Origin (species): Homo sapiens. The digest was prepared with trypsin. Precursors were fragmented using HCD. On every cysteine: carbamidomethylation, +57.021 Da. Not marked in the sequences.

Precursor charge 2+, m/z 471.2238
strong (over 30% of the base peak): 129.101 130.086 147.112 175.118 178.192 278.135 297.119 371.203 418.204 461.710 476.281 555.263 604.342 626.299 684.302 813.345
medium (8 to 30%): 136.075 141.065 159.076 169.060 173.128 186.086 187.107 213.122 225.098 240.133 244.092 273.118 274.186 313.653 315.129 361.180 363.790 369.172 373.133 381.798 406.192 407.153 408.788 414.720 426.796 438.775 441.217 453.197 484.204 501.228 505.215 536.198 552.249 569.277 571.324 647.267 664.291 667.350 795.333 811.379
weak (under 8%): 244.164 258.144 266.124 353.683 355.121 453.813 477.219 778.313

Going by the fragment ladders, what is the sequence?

Given a precursor m/z of 471.2238 and a charge of 2+, the neutral mass equals 940.433 Da.

y ladder from the C-terminus, baseline water + proton = 19.018:
y1 147.112: +128.094 = K
y3 441.217: +294.105 = a gap, perhaps F + M(+15.99), or M + Y
y4 569.277: +128.060 = Q
y5 684.302: +115.025 = D
y6 813.345: +129.043 = E
How far from the last y ion to MH+? 128.10 = K

Reading from the N-terminal end, the b series starts at a proton (1.007):
b2 258.144: +257.137 = a gap, perhaps E + K, or R + T
b4 501.228: +243.084 = a gap, perhaps D + Q, or E + N, or G + W
b5 664.291: +163.063 = Y
b6 795.333: +131.042 = M
Remainder from the last b ion to MH+ minus water: 128.10 = K

For the matched peptide, KEDQYMK, the calculated mass is 940.432 Da.

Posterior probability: 99%
What each peak is: 147.112 is y1, 441.217 is y3, 569.277 is y4, 684.302 is y5, 813.345 is y6, 258.144 is b2, 501.228 is b4, 664.291 is b5, 795.333 is b6, 129.101 is y1-H2O, 130.086 is y1-NH3, 552.249 is y4-NH3, 240.133 is b2-H2O, 484.204 is b4-NH3, 647.267 is b5-NH3, 778.313 is b6-NH3, 373.133 is internal-EDQ, 407.153 is internal-DQY, 536.198 is internal-EDQY, 136.075 is Imm-Y